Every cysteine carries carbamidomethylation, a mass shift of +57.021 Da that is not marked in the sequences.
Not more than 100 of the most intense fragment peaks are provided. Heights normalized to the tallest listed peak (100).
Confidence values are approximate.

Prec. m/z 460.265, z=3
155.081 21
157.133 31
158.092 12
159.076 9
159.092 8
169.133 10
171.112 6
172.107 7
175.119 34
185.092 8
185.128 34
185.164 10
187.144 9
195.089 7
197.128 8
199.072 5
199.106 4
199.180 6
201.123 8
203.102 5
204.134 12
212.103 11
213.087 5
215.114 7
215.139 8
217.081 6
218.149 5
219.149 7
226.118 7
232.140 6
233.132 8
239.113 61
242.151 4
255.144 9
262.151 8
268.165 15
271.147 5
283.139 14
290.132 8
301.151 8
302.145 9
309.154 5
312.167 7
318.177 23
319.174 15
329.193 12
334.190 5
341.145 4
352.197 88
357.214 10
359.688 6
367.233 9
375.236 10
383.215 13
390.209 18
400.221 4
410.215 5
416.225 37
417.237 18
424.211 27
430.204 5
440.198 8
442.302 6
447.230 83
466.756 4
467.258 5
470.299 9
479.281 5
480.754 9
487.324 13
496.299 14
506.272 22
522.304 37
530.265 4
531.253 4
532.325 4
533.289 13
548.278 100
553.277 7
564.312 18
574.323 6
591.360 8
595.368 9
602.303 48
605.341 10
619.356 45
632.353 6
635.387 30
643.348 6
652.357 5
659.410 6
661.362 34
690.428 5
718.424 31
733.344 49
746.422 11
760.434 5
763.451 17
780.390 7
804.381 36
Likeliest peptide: THIPGIVITGASGR
Confidence: near certain, 99%
Taxon: Ruegeria pomeroyi | Precursor neutral mass: 1377.773 Da
Marked peaks: {"y1-NH3": 158.09, "y1": 175.12, "y2-NH3": 215.11, "y2": 232.14, "b2": 239.11, "internal IPG": 268.17, "y3-NH3": 302.15, "y3": 319.17, "b3-H2O": 334.19, "b3": 352.20, "internal PGIV": 367.23, "y4": 390.21, "y5-NH3": 430.20, "y5": 447.23, "b5": 506.27, "y6-H2O": 530.27, "y6-NH3": 531.25, "y6": 548.28, "b12 2+": 574.32, "a6": 591.36, "b6": 619.36, "y7-H2O": 643.35, "y7": 661.36, "a7": 690.43, "b7": 718.42, "y8": 760.43}
Likely co-fragmented peptide: GPQIFLSR [z=2] - b2 155.08, y2 262.15, b3 283.14, y3 375.24, y4 522.30, y5 635.39

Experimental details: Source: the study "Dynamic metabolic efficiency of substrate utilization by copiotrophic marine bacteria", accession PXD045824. Organisms in this study: Alteromonas macleodii and Ruegeria pomeroyi DSS-3. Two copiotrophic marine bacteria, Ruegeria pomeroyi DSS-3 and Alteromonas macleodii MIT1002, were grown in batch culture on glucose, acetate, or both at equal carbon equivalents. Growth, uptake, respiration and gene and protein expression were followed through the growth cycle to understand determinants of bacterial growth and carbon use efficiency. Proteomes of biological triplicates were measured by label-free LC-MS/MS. Sample details: strain: DSS-3; material: cells; medium: acetate. Digestion enzyme: trypsin. MS instrument: Orbitrap Fusion.